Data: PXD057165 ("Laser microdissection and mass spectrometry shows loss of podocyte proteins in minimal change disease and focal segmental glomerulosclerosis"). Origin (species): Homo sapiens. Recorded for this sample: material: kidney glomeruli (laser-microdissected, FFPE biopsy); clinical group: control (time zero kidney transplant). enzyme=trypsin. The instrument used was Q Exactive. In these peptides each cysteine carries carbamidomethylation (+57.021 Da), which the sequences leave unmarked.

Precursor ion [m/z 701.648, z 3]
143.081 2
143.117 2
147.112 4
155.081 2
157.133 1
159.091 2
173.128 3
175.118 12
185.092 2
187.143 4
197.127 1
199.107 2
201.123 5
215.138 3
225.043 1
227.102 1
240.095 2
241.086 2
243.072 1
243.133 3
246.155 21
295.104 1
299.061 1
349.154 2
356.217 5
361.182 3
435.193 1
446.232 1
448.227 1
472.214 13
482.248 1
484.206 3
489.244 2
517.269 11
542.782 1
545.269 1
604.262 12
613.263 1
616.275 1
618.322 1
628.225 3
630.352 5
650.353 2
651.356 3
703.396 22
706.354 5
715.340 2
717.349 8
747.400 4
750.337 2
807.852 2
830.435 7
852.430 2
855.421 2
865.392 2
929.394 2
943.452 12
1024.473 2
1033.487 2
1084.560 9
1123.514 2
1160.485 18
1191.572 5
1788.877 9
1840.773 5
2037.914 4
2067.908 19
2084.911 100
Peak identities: 175.118 y1; 246.155 y2; 361.182 y3; 472.214 b4; 489.244 y4; 604.262 y5; 715.340 b7; 717.349 y6; 750.337 b13++; 807.852 b14++; 830.435 y7; 929.394 b16++; 943.452 b9; 1160.485 y9
Hits:
- RAEDGSVIDYELIDQDAR with a calcium ion in place of two protons (+37.947 Da); the site is not settled: highly likely, 90%
From protein: Annexin A2 (ANXA2, P07355); Position in protein: 179-196